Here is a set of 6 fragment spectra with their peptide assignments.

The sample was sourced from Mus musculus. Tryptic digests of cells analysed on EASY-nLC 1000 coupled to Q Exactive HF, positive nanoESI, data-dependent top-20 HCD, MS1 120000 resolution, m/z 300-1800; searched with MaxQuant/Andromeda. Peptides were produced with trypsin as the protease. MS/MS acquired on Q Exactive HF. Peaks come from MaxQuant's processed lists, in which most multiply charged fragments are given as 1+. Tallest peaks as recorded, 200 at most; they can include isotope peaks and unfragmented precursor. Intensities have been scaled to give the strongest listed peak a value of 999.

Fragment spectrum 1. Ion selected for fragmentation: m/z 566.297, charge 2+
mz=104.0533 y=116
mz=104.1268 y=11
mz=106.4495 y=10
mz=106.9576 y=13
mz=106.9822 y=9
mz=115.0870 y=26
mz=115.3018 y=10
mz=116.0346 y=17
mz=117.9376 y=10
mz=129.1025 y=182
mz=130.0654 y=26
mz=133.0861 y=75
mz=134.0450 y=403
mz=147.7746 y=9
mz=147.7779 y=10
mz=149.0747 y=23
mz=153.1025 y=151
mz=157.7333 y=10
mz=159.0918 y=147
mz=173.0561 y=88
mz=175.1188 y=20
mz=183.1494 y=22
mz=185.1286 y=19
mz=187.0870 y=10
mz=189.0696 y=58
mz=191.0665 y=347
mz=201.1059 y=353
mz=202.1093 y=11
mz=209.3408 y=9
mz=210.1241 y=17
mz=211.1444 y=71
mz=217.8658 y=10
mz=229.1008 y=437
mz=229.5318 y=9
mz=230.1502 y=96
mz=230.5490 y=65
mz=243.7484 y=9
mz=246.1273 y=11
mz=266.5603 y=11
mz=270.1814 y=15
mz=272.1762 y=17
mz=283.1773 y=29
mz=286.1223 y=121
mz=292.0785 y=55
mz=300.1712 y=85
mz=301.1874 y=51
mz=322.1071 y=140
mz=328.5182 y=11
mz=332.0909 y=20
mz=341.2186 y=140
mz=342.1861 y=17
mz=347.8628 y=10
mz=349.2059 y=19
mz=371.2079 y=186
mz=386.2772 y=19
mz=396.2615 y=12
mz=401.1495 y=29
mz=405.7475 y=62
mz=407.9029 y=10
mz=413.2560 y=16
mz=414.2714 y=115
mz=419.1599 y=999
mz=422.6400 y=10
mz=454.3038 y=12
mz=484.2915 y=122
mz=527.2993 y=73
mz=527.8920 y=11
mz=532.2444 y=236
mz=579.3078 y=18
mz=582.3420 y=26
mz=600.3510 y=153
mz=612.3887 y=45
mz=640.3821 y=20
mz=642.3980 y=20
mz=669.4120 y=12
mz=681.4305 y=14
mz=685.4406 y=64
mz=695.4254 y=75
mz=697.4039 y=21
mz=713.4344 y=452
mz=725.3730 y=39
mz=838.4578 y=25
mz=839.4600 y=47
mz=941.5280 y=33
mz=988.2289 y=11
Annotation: imm(M) = 104.0533 | y1-H2O = 116.0346 | y1 = 134.0450 | imm(W) = 159.0918 | y2-H2O = 173.0561 | LP-CO internal = 183.1494 | AL internal = 185.1286 | MG internal = 189.0696 | y2 = 191.0665 | PM-CO internal = 201.1059 | PM-CO internal isotope = 202.1093 | LP internal = 211.1444 | PM internal = 229.1008 | b2 = 230.1502 | LW-CO internal = 272.1762 | b3-H2O = 283.1773 | PMG internal = 286.1223 | LW internal = 300.1712 | b3 = 301.1874 | y3 = 322.1071 | LPM internal = 342.1861 | ALW internal = 371.2079 | a4 = 386.2772 | b4-H2O = 396.2615 | y4-H2O = 401.1495 | b7(2+) = 405.7475 | LWL internal = 413.2560 | b4 = 414.2714 | y4 = 419.1599 | ALWL internal = 484.2915 | y5 = 532.2444 | b5-H2O = 582.3420 | b5 = 600.3510 | a6 = 685.4406 | b6-H2O = 695.4254 | b6 = 713.4344 | b8 = 941.5280
Likeliest peptide: TKALWLPMGD (almost certain)
Modified residues: none
Calculated mass: 1130.5794 Da
Share of listed intensity explained: 79%
Cleavages seen: 8 of 9
Protein: Aldehyde dehydrogenase family 16 member A1 (Aldh16a1, Q571I9)
Order not fixed by the main ion series: T1-K2

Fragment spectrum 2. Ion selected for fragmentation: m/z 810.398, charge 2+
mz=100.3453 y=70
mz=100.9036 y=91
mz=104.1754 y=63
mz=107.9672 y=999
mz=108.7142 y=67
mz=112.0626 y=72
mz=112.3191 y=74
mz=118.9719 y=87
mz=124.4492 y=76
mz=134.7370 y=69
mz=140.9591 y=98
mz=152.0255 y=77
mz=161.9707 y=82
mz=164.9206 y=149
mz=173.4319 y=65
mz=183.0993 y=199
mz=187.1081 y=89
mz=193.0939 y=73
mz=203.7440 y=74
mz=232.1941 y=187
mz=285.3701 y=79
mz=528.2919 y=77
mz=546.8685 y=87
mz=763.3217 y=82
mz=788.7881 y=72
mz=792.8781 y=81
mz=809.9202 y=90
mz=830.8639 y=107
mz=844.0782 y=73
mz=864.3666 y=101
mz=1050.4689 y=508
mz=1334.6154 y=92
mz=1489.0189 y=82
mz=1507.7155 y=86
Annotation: b2 = 187.1081 | y6 = 763.3217 | y7 = 864.3666 | y9 = 1050.4689 | y12 = 1334.6154
Likeliest peptide: VSVGNLSVTSQDEER (highly likely)
Modified residues: none
Calculated mass: 1618.7798 Da
Share of listed intensity explained: 20%
Cleavages seen: 5 of 14
Protein: E3 ubiquitin-protein ligase RNF149 (Rnf149, Q3U2C5)
Order not fixed by the main ion series: V1-S2, G4-L6, S7-V8, S10-R15

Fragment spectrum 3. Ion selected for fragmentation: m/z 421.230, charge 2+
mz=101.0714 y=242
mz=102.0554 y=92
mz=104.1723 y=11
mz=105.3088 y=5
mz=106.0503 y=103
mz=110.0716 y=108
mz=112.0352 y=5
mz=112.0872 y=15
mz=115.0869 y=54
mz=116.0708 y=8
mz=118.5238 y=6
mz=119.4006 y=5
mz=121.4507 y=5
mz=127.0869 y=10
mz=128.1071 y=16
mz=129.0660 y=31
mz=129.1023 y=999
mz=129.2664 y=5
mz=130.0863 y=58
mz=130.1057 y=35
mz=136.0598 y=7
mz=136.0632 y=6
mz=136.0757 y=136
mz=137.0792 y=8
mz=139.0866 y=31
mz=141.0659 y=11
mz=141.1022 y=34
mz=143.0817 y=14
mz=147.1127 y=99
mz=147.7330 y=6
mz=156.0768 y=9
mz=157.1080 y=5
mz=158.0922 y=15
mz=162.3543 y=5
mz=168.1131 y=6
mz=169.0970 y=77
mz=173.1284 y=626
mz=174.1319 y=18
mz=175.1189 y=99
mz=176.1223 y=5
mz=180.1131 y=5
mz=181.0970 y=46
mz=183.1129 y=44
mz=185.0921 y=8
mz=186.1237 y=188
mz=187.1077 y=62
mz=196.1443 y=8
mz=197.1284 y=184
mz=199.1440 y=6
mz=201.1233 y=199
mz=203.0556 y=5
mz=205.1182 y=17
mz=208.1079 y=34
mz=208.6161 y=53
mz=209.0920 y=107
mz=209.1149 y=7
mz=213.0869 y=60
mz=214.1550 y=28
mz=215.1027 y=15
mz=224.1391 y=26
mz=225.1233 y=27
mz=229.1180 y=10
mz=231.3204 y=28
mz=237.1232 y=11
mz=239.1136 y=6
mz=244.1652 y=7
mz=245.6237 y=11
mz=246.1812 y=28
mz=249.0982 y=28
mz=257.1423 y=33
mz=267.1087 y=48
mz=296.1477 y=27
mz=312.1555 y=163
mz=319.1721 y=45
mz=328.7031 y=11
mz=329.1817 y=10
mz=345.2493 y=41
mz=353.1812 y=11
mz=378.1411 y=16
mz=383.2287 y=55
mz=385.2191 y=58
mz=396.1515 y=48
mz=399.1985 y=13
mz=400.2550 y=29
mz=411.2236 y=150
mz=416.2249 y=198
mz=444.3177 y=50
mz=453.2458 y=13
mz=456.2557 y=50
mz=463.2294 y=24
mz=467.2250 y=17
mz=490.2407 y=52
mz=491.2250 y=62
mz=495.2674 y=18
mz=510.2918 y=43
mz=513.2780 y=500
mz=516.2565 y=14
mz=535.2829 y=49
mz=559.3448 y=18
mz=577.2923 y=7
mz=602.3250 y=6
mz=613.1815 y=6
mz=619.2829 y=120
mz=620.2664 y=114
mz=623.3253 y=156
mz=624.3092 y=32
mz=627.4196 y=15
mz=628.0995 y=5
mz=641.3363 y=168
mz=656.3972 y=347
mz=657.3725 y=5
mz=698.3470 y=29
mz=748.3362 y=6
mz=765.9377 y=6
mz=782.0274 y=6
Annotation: imm(Q) = 101.0714 | imm(R-NH3) = 112.0872 | y1-H2O = 157.1080 | y1-NH3 = 158.0922 | a2 = 173.1284 | a2 isotope = 174.1319 | y1 = 175.1189 | y1 isotope = 176.1223 | b2-H2O = 183.1129 | b2 = 201.1233 | y4(2+) = 208.6161 | y5(2+) = 257.1423 | b3-NH3 = 312.1555 | y3 = 319.1721 | b3 = 329.1817 | y4-NH3 = 399.1985 | y4 = 416.2249 | y5-H2O = 495.2674 | y5 = 513.2780 | y6-H2O = 623.3253 | y6-NH3 = 624.3092 | y6 = 641.3363
Likeliest peptide: TVQPPGSR (almost certain)
Modified residues: none
Calculated mass: 840.4454 Da
Share of listed intensity explained: 37%
Cleavages seen: 5 of 7
Protein: Gag protein (gag, Q7TQ39)
Order not fixed by the main ion series: T1-V2, G6-S7

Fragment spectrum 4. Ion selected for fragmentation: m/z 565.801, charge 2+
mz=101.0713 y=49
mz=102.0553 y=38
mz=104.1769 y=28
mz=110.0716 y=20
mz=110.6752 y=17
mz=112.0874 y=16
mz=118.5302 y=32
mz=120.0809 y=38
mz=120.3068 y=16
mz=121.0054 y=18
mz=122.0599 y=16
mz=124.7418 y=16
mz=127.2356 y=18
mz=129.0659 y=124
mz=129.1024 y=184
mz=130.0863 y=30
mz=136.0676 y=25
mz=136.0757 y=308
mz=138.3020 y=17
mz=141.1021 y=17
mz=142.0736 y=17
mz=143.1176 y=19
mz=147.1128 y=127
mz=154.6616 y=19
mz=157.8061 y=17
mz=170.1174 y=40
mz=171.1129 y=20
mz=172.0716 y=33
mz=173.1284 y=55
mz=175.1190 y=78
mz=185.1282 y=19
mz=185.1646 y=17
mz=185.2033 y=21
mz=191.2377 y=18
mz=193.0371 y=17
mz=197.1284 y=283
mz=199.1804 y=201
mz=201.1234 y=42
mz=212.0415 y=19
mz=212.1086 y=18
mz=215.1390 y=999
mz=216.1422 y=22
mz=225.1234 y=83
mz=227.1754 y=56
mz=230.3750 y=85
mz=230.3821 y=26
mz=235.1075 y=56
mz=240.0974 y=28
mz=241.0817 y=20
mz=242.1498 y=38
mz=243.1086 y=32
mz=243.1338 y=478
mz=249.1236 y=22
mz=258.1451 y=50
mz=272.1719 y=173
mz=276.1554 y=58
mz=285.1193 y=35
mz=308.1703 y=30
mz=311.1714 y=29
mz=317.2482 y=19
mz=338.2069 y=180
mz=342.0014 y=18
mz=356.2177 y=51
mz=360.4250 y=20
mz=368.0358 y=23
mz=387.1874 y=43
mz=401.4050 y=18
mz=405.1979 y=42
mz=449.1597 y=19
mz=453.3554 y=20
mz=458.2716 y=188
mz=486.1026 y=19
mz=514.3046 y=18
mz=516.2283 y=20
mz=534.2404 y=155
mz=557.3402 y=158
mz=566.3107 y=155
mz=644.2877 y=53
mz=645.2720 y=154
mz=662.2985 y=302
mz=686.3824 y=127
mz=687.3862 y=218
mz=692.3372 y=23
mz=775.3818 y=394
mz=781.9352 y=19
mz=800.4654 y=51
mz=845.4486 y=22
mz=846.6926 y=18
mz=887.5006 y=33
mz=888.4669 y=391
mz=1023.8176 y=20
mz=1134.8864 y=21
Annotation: imm(Q) = 101.0713 | a1 = 102.0553 | y1-H2O = 129.1024 | y1-NH3 = 130.0863 | y1 = 147.1128 | IL-CO internal = 199.1804 | a2 = 215.1390 | a2 isotope = 216.1422 | b2-H2O = 225.1234 | IL internal = 227.1754 | LQ internal = 242.1498 | b2 = 243.1338 | y2-H2O = 258.1451 | y2 = 276.1554 | b3-H2O = 338.2069 | b3 = 356.2177 | y3-H2O = 387.1874 | y3 = 405.1979 | y4-H2O = 516.2283 | y4 = 534.2404 | y5-H2O = 644.2877 | y5-NH3 = 645.2720 | y5 = 662.2985 | y6 = 775.3818 | y7 = 888.4669
Likeliest peptide: EILLQEEEK (almost certain)
Modified residues: none
Calculated mass: 1129.5867 Da
Share of listed intensity explained: 56%
Cleavages seen: 7 of 8
Protein: TBC1 domain family member 31 (Tbc1d31, Q6NXY1)
Order not fixed by the main ion series: E1-I2

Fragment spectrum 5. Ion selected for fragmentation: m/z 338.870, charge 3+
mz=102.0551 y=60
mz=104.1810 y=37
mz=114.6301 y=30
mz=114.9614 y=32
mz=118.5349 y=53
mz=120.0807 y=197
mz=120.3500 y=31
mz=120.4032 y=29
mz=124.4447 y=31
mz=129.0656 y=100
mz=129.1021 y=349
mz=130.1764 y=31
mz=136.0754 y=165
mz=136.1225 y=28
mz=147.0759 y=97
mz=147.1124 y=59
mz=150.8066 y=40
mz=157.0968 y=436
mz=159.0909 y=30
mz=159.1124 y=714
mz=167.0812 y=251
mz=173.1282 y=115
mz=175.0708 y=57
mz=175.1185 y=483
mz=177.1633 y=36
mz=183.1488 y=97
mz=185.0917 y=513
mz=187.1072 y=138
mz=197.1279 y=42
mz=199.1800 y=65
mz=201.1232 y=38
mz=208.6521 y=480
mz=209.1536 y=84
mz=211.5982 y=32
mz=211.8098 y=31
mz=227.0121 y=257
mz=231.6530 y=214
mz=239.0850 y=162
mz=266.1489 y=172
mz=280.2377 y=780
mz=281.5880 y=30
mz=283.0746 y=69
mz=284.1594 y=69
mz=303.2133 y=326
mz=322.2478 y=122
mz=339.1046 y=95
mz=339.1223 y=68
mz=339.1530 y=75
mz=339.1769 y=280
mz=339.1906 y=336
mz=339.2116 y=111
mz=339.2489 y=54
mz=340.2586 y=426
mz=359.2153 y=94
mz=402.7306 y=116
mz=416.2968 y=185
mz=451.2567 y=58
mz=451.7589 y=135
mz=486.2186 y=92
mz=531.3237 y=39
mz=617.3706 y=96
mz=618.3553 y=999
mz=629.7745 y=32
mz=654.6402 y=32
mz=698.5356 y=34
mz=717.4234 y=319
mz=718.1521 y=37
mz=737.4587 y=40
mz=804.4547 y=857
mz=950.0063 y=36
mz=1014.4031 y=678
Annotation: y1 = 175.1185 | a2 = 183.1488 | y3(2+) = 208.6521 | y3(2+) isotope = 209.1536 | PSV-H2O internal = 266.1489 | PSV internal = 284.1594 | y2 = 303.2133 | y6(2+) = 359.2153 | y7(2+) = 402.7306 | y3 = 416.2968 | y8(2+) = 451.2567 | PSVSD internal = 486.2186 | y4 = 531.3237 | y5 = 618.3553 | y6 = 717.4234 | y7 = 804.4547
Likeliest peptide: IPSVSDLKR (almost certain)
Modified residues: none
Calculated mass: 1013.5869 Da
Share of listed intensity explained: 36%
Cleavages seen: 8 of 8
Protein: Elongation factor G, mitochondrial (Gfm1, Q8K0D5)
Order not fixed by the main ion series: none

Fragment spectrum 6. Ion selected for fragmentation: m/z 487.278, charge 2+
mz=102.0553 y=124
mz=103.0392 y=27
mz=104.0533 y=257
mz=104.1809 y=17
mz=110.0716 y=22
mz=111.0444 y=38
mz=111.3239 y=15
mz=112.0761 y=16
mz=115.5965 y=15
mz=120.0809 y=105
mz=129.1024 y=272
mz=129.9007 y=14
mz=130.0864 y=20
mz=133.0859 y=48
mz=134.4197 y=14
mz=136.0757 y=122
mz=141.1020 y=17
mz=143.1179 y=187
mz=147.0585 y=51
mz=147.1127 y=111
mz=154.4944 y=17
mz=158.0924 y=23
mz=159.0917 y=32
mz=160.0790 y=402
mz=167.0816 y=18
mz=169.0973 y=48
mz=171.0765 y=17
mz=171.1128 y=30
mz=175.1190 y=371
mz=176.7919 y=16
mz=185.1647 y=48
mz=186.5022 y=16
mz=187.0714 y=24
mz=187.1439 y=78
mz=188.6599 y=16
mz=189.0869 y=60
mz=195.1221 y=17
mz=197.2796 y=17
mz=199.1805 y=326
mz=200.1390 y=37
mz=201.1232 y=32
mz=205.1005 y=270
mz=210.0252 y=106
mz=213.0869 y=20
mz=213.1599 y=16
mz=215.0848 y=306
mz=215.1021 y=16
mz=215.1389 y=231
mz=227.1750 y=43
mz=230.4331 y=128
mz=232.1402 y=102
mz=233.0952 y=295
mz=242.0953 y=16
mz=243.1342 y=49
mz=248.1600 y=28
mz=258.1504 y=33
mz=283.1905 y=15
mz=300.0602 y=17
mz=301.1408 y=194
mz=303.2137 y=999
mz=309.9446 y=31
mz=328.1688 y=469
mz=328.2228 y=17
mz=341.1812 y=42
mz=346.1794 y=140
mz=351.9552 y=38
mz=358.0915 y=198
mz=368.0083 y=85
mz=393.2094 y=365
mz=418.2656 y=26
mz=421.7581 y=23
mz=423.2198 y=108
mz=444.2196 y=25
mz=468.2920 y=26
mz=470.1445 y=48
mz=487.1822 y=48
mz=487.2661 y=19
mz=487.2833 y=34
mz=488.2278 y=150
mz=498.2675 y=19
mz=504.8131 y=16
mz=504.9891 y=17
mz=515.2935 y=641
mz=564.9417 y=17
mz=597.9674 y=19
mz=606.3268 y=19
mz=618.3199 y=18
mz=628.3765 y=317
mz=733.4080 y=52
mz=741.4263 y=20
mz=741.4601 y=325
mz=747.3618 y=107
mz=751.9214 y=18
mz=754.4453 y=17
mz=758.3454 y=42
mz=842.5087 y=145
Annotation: imm(M) = 104.0533 | y1-NH3 = 158.0924 | y1 = 175.1190 | TI-CO internal = 187.1439 | IL-CO internal = 199.1805 | a2 = 205.1005 | PD internal = 213.0869 | b2-H2O = 215.0848 | TI internal = 215.1389 | IL internal = 227.1750 | b2 = 233.0952 | y4(2+) = 258.1504 | y2 = 303.2137 | b3-H2O = 328.1688 | TIL internal = 328.2228 | PDK internal = 341.1812 | b3 = 346.1794 | y7(2+) = 421.7581 | y4-NH3 = 498.2675 | y4 = 515.2935 | y5 = 628.3765 | y6 = 741.4601 | y7 = 842.5087
Likeliest peptide: MTILPDKR (almost certain)
Modified residues: none
Calculated mass: 972.5426 Da
Share of listed intensity explained: 55%
Cleavages seen: 6 of 7
Protein: Synaptotagmin-11 (Syt11, Q9R0N3)
Order not fixed by the main ion series: P5-D6